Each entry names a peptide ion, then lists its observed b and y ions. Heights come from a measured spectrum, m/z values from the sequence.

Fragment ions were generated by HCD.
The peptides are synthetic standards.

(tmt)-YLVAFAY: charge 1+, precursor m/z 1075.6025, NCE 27
```text
393.234 = 0.22 <b1>
506.318 = 0.51 <b2>
605.386 = 0.88 <b3>
676.423 = 1.00 <b4>
823.492 = 0.93 <b5>
894.529 = 0.86 <b6>
```

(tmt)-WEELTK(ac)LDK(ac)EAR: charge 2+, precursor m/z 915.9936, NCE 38
```text
175.119 = 0.27 <y1>
246.156 = 0.39 <y2>
375.199 = 0.05 <y3>
416.250 = 0.26 <b1>
545.304 = 1.00 <y4>
660.331 = 0.08 <y5>
674.335 = 0.30 <b3>
773.415 = 0.06 <y6>
787.419 = 0.15 <b4>
888.466 = 0.13 <b5>
943.521 = 0.06 <y7>
1044.568 = 0.09 <y8>
1058.572 = 0.10 <b6>
1157.652 = 0.09 <y9>
1171.656 = 0.05 <b7>
1286.683 = 0.21 <b8>
1415.738 = 0.10 <y11>
1456.788 = 0.01 <b9>
1585.831 = 0.01 <b10>
1656.868 = 0.03 <b11>
```

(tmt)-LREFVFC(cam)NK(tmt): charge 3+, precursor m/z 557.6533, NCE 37
```text
250.181 = 0.14 <b2(2+)>
314.703 = 0.30 <b3(2+)>
325.678 = 0.11 <y3(2+)>
343.254 = 0.11 <b1>
376.276 = 0.47 <y1>
388.237 = 0.25 <b4(2+)>
399.212 = 0.06 <y4(2+)>
437.771 = 0.30 <b5(2+)>
490.319 = 0.92 <y2>
499.355 = 0.05 <b2>
511.305 = 0.20 <b6(2+)>
591.321 = 0.10 <b7(2+)>
628.398 = 0.06 <b3>
648.342 = 0.08 <b8(2+)>
650.349 = 1.00 <y3>
664.853 = 0.03 <y8(2+)>
775.466 = 0.15 <b4>
797.418 = 0.70 <y4>
874.535 = 0.23 <b5>
896.486 = 0.11 <y5>
1021.603 = 0.12 <b6>
1043.555 = 0.09 <y6>
1172.597 = 0.03 <y7>
1295.677 = 0.05 <b8>
```

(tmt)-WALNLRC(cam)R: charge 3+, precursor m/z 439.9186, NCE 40
```text
168.078 = 0.02 <y2(2+)>
175.119 = 0.72 <y1>
246.129 = 0.02 <y3(2+)>
302.671 = 0.05 <y4(2+)>
335.150 = 0.33 <y2>
359.693 = 0.02 <y5(2+)>
416.250 = 0.63 <b1>
451.753 = 0.15 <y7(2+)>
487.287 = 1.00 <b2>
600.371 = 0.23 <b3>
604.335 = 0.02 <y4>
714.414 = 0.14 <b4>
718.378 = 0.03 <y5>
827.498 = 0.03 <b5>
831.462 = 0.03 <y6>
902.499 = 0.07 <y7>
```

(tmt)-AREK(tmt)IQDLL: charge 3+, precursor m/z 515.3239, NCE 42
```text
132.102 = 1.00 <y1>
229.158 = 0.36 <b2(2+)>
245.186 = 0.27 <y2>
293.679 = 0.27 <b3(2+)>
301.207 = 0.36 <b1>
457.308 = 0.09 <b2>
472.308 = 0.27 <b4(2+)>
528.850 = 0.45 <b5(2+)>
586.351 = 0.45 <b3>
592.879 = 0.27 <b6(2+)>
650.393 = 0.91 <b7(2+)>
```

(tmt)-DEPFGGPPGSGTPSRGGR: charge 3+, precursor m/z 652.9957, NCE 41
```text
175.119 = 0.16 <y1>
223.135 = 0.02 <y4(2+)>
232.140 = 0.03 <y2>
289.162 = 0.15 <y3>
315.178 = 0.09 <y6(2+)>
345.197 = 0.46 <b1>
394.212 = 0.02 <y8(2+)>
445.263 = 0.04 <y4>
474.240 = 0.90 <b2>
514.765 = 0.16 <y11(2+)>
563.292 = 0.25 <y12(2+)>
571.292 = 0.32 <b3>
591.802 = 0.08 <y13(2+)>
620.313 = 0.13 <y14(2+)>
629.348 = 0.09 <y6>
693.847 = 0.07 <y15(2+)>
718.361 = 0.20 <b4>
742.374 = 0.44 <y16(2+)>
775.382 = 0.35 <b5>
787.417 = 0.06 <y8>
806.895 = 0.16 <y17(2+)>
832.404 = 1.00 <b6>
891.934 = 0.08 <b17(2+)>
931.470 = 0.04 <y10>
1028.523 = 0.08 <y11>
1083.531 = 0.04 <b9>
```

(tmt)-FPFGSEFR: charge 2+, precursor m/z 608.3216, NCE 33
```text
175.119 = 0.30 <y1>
322.187 = 1.00 <y2>
377.239 = 0.88 <b1>
420.206 = 0.04 <y7(2+)>
474.291 = 0.02 <b2>
595.283 = 0.03 <y5>
621.360 = 0.04 <b3>
678.381 = 0.04 <b4>
742.352 = 0.02 <y6>
765.413 = 0.05 <b5>
839.405 = 0.39 <y7>
894.456 = 0.23 <b6>
1041.524 = 0.04 <b7>
```